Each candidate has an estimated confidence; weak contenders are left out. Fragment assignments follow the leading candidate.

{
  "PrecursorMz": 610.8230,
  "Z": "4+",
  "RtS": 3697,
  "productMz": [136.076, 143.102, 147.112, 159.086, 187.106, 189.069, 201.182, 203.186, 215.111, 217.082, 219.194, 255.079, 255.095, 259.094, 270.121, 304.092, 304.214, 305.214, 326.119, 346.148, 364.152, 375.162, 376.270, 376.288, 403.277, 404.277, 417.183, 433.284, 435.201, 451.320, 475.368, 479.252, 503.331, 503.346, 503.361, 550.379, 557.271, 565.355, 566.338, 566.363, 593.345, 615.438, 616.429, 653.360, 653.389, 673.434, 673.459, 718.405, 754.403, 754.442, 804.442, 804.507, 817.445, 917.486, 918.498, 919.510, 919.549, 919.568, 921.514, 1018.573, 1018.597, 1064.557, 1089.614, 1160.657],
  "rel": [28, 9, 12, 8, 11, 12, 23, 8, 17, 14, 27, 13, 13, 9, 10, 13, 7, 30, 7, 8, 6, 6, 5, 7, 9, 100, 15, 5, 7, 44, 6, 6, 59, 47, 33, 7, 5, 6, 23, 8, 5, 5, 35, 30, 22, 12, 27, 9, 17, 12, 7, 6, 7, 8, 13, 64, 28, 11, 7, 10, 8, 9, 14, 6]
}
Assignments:
m/z 451.320: y1
m/z 566.338: y2
m/z 653.389: y3
m/z 917.486: y5
m/z 1064.557: y6
m/z 404.277: b1
m/z 503.346: b2
m/z 616.429: b3
m/z 673.459: b4
m/z 804.507: b5
m/z 919.510: b6
m/z 1018.597: b7
m/z 1089.614: b8
m/z 1160.657: b9
m/z 376.288: a1
m/z 189.069: internal GM
m/z 217.082: internal SE
m/z 364.152: internal SEF
m/z 136.076: imm Y
ID: [+304.2054]-VVIGMDVAASEFYTSDK[+304.2054]
Confidence in the match: confident
Modifications: an iTRAQ 8-plex tag on the N-terminus and an iTRAQ 8-plex tag on K17
Molecular formula: C95[13C]14H174N24[15N]2O34S
Calculated monoisotopic mass: 2439.2817 Da
Precursor mass error: -7.7 ppm
Bonds covered: 14 of 16
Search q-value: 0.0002

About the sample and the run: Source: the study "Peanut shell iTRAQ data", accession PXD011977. Source organism: Arachis hypogaea. Experimental condition: run type: fraction series; material: shell; extract: high-pH reversed-phase peptide fraction; itraq channels: mixed treatment conditions. Proteins were cut into peptides with trypsin. What were the spectra measured on? TripleTOF 5600.